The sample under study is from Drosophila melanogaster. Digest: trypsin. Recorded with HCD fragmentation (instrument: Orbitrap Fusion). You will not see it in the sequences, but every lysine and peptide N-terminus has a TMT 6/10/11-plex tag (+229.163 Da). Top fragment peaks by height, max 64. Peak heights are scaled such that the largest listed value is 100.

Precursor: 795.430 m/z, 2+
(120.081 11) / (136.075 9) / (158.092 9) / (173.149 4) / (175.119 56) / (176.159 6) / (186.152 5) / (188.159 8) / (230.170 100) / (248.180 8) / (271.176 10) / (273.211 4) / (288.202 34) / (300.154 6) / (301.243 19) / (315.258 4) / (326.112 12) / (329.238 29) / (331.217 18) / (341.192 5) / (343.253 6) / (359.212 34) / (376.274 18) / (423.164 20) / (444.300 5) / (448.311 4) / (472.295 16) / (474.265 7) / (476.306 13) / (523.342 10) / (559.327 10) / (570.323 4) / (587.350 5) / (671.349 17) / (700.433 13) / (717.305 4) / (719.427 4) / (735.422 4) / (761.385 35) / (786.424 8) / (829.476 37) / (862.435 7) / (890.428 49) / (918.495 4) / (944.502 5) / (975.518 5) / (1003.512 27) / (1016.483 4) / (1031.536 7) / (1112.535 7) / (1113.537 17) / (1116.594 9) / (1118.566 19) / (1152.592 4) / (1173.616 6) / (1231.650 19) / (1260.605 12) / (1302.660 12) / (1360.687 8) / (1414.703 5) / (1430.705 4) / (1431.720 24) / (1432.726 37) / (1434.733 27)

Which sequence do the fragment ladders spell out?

Given a precursor m/z of 795.430 and a charge of 2+, the neutral mass equals 1588.845 Da.

Reading from the C-terminal end, the y series starts at water plus a proton (19.018):
y1 175.119: +156.101 = R
y2 288.202: +113.083 = L/I
y(n) 474.265: +186.063 = a mass that would fit W, or A + D, or E + G
y(n) 587.350: +113.085 = L/I
y(n) 700.433: +113.083 = L/I
y(n) 829.476: +129.043 = E
y(n) 944.502: +115.026 = D
y(n) 1031.536: +87.034 = S
y(n) 1118.566: +87.030 = S
y(n) 1231.650: +113.084 = L/I
Going from the last y ion to the whole peptide (MH+): 358.20 = E with the terminal +229.16

b series, N-terminal end first, starting from the mass of a proton (1.007):
b1 359.212: +358.205 = E with the terminal +229.16
b2 472.295: +113.083 = L/I
b3 559.327: +87.032 = S
b5 761.385: +202.058 = a mass that would fit A + M, or C + V, or D + S
b6 890.428: +129.043 = E
b7 1003.512: +113.084 = L/I
b8 1116.594: +113.082 = L/I
b9 1173.616: +57.022 = G
b10 1302.660: +129.044 = E
What is left from the last b ion to MH+ less water: 269.18 = a mass that would fit L/I + R

Peptide match ELSSDEILGELR; calc. mass 1588.851 Da. The ladders do not distinguish L from I.

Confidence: near certain
Assignments:
tag ion 230.170
y(1) 175.119
b(6) 890.428
y(7) 829.476
b(5) 761.385
b(1) 359.212
y(2) 288.202
b(7) 1003.512
y(11) 1231.650
y(10) 1118.566
a(1) 331.217
b(2) 472.295
y(6) 700.433
b(10) 1302.660
y(2)-NH3 271.176
b(3) 559.327
y(1)-NH3 158.092
b(8) 1116.594
parent-H2O^2 786.424
y(9) 1031.536
y(4) 474.265
a(6) 862.435
b(9) 1173.616
internal LGE 300.154
a(7) 975.518
y(8) 944.502
y(5) 587.350
a(2) 444.300
y(5)-NH3 570.323